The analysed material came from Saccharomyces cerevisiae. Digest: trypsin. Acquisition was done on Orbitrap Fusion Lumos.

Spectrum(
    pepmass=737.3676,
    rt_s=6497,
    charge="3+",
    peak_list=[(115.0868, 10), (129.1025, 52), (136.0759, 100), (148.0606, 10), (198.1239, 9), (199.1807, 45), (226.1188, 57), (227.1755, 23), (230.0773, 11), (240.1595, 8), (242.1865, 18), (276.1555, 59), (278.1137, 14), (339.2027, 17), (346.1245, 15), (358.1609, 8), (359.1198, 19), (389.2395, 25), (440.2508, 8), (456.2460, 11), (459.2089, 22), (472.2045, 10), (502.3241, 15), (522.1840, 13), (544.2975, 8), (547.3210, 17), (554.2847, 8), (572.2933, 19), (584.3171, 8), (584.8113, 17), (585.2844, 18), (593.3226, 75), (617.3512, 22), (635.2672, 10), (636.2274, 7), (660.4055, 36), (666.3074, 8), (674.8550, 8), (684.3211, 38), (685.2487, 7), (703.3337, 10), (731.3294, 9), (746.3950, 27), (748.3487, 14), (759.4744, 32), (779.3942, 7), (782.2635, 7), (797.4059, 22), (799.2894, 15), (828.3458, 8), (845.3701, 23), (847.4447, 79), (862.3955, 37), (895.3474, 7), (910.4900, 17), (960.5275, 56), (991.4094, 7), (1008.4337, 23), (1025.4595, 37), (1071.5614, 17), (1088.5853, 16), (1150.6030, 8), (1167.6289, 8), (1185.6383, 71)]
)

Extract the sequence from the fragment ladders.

The neutral mass is 2209.081 Da for the 3+ precursor at m/z 737.3676.

y fragments, read from the C-terminus, starting with one water and one proton (19.018):
y1 148.0606: +129.0428 = E
y2 276.1555: +128.0949 = K
y3 389.2395: +113.0840 = L/I
y4 502.3241: +113.0846 = L/I
y5 617.3512: +115.0271 = D
y6 746.3950: +129.0438 = E
y7 847.4447: +101.0497 = T
y8 960.5275: +113.0828 = L/I
y9 1088.5853: +128.0578 = Q
y10 1185.6383: +97.0530 = P
Spacing between the final y ion and MH+: 1024.45 = an unread stretch

b series read N-terminus first; origin at a proton (1.007):
b2 227.1755: +226.1682 = a gap consistent with L/I + L/I
b4 456.2460: +229.0705 = a gap that may be D + N (this step gives no order)
b5 585.2844: +129.0384 = E
b6 748.3487: +163.0643 = Y
b7 862.3955: +114.0468 = N
b8 1025.4595: +163.0640 = Y

Result: [gap 226.1682][gap 229.0705]EYNYPQLTEDLLKE, incomplete where a mass is shown. Each L may be isoleucine.

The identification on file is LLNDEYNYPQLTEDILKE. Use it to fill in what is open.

- LL: calculated 226.168, observed 226.1682
- ND: calculated 229.070, observed 229.0705
Total: 2209.079 Da calculated, 2209.081 Da from the precursor.

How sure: 99%
Fragment annotation: y1 148.0606 | y2 276.1555 | y3 389.2395 | y4 502.3241 | y5 617.3512 | y6 746.3950 | y7 847.4447 | y8 960.5275 | y9 1088.5853 | y10 1185.6383 | y10^2+ 593.3226 | y11^2+ 674.8550 | b2 227.1755 | b4 456.2460 | b5 585.2844 | b6 748.3487 | b7 862.3955 | b8 1025.4595 | y9-NH3 1071.5614 | y10-H2O 1167.6289 | y10-H2O^2+ 584.3171 | y10-NH3^2+ 584.8113 | b6-NH3 731.3294 | b7-NH3 845.3701 | b8-NH3 1008.4337 | a2 199.1807 | int(PQ-CO) 198.1239 | int(PQ) 226.1188 | int(ND) 230.0773 | int(LK) 242.1865 | int(YN) 278.1137 | int(PQL) 339.2027 | int(TED) 346.1245 | int(EDI) 358.1609 | int(NDE) 359.1198 | int(PQLT) 440.2508 | int(LTED) 459.2089 | int(LNDE) 472.2045 | int(NDEY) 522.1840 | int(PQLTED) 684.3211 | imm Y 136.0759